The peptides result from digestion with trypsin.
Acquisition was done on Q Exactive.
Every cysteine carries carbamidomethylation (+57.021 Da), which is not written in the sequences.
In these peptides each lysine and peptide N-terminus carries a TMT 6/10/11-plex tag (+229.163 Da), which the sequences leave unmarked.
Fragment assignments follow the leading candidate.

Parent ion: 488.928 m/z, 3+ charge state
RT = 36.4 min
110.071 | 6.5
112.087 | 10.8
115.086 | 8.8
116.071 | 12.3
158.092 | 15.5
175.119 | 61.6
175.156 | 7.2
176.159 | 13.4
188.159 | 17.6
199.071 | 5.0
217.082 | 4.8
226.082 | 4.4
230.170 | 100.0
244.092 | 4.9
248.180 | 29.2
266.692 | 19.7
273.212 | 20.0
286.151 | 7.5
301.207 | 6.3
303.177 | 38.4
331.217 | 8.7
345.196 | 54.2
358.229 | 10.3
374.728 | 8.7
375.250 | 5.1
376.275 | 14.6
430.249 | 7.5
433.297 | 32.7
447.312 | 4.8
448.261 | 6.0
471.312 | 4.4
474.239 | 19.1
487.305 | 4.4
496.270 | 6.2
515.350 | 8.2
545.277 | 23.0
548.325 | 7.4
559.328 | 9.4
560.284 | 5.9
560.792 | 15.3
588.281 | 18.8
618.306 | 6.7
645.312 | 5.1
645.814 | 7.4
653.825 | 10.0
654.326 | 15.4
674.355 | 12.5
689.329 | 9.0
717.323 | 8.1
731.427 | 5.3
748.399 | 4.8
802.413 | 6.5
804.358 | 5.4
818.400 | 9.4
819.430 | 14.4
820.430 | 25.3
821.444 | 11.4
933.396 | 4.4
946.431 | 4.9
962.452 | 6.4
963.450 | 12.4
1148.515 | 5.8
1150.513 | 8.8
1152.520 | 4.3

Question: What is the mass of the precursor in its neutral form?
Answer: By the relation M = (m/z − 1.00728) × 3, M is 1463.762 Da.

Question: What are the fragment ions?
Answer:
- y1, 175.119
- y2++, 266.692
- y3++, 331.217
- y4++, 374.728
- y6++, 496.270
- y7++, 560.792
- b1, 345.196
- b2, 474.239
- b3, 588.281
- b4, 717.323
- b5, 804.358
- b6, 933.396
- y1-NH3, 158.092
- y2-NH3, 515.350
- y4-NH3, 731.427
- a3, 560.284
- a4, 689.329
- imm(R-NH3), 112.087
- tag ion, 230.170

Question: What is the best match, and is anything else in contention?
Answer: N(deam)ENESEKR
Chance of being right: 0.99
Also possible: nothing close

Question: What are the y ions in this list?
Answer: y1, y2, y3, y4, y6 and y7.

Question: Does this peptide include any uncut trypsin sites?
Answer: 1 in total, after K7.